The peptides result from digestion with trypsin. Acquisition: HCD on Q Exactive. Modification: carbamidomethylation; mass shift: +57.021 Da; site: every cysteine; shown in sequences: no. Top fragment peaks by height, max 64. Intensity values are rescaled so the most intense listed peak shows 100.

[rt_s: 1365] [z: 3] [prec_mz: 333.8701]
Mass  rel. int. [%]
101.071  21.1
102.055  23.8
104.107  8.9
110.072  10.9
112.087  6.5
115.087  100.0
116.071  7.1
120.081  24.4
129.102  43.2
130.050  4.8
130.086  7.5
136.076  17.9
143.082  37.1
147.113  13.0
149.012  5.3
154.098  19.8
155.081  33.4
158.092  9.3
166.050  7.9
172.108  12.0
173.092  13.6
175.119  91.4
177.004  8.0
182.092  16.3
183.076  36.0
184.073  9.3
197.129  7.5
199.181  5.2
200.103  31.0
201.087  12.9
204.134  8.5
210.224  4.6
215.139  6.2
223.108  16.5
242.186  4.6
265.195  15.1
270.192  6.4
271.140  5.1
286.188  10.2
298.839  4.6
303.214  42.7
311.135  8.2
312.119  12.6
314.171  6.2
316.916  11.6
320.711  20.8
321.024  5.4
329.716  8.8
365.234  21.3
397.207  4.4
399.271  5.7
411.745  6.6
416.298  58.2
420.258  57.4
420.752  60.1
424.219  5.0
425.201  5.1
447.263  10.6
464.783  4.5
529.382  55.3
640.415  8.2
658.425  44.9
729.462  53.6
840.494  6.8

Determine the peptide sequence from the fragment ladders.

Precursor: m/z 333.8701; charge: 3+; neutral mass: 998.588 Da.

Take water plus a proton (19.018) as the start and read the y series from the C-terminus:
y1 175.119: +156.101 = R
y2 303.214: +128.095 = K
y3 416.298: +113.084 = L/I
y4 529.382: +113.084 = L/I
y5 658.425: +129.043 = E
y6 729.462: +71.037 = A
Last y -> MH+ (whole peptide): 270.13 = maybe N + R; order not shown

b-ion series, N-terminus onward, starting at 1.007 (a proton):
b2 143.082: +142.075 = a gap consistent with A + A
b3 271.140: +128.058 = Q

From these steps alone: [142.075]QAELLKR. Each L may be isoleucine.

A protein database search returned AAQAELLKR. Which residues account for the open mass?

The gap of 142.075 is AA, calculated 142.074.
The peptide's calculated mass is 998.587 Da.

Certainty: 99%
Fragment annotation: 115.09 -> a_2, 175.12 -> y_1, 420.75 -> y_7-NH3^2, 416.30 -> y_3, 420.26 -> y_7-H2O^2, 529.38 -> y_4, 729.46 -> y_6, 658.43 -> y_5, 303.21 -> y_2, 143.08 -> b_2, 183.08 -> int(AE-H2O), 200.10 -> int(AQ), 102.06 -> imm(E), 365.23 -> y_6^2, 101.07 -> imm(Q), 320.71 -> y_5-H2O^2, 265.20 -> y_4^2, 173.09 -> int(AE-CO), 201.09 -> int(AE), 172.11 -> int(AQ-CO), 286.19 -> y_2-NH3, 158.09 -> y_1-NH3, 329.72 -> y_5^2, 640.42 -> y_5-H2O, 840.49 -> y_7-NH3, 112.09 -> imm(R-NH3), 314.17 -> int(AEL), 399.27 -> y_3-NH3, 271.14 -> b_3, 242.19 -> int(LK), 464.78 -> y_8^2